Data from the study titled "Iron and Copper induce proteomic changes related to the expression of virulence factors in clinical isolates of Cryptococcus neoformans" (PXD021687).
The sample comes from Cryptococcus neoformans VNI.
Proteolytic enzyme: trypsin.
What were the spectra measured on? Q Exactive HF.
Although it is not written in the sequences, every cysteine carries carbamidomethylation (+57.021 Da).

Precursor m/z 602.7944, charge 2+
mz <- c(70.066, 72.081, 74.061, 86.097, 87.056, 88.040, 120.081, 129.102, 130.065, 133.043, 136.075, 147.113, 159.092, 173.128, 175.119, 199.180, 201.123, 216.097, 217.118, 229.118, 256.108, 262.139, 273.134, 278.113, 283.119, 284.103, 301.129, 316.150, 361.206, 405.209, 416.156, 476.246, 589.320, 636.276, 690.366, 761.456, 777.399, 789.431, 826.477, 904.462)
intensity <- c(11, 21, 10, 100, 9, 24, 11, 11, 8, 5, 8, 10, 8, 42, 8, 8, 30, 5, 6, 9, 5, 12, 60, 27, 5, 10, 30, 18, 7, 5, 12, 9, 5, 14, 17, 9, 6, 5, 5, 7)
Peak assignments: y(1) +K (147.113) | y(2) +D (262.139) | y(3) +V (361.206) | y(5) +EV (589.320) | y(6) +T (690.366) | y(7) +V (789.431) | y(8) +D (904.462) | b(2) +NW (301.129) | b(3) +D (416.156) | y(1)-H2O (129.102) | b(2)-H2O (283.119) | b(2)-NH3 (284.103) | a(1) (87.056) | a(2) (273.134) | int(DVT) (316.150) | imm V (72.081) | imm T (74.061) | imm D (88.040) | imm W (159.092)
Possible sequences: {"NWDVTEVVDK": "confident"}
PTMs: none
Formula: C53H81N13O19
Mass error: -2.4 ppm
Bonds covered: 7 of 9
From protein: DNA-binding protein (CNAG_00935, J9VRE8)
Protein positions: 174-183
Protein's organism: Cryptococcus neoformans
Stretches of unproven order: N1-W2, E6-V7